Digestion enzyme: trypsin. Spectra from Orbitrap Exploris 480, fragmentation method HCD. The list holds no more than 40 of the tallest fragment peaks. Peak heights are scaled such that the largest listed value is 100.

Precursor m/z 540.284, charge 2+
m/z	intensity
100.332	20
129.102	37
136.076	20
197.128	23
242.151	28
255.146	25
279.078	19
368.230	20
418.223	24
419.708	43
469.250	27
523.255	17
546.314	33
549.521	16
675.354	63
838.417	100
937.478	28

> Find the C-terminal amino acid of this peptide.
Arginine, R.

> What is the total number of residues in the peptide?
9 residues in total.

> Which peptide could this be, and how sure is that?
AAVYEKWGR
Estimated confidence: 0.99

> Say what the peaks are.
136.076 (immonium Y), 242.151 (b3), 418.223 (y3), 419.708 (y6^2+), 469.250 (y7^2+), 546.314 (y4), 675.354 (y5), 838.417 (y6), 937.478 (y7)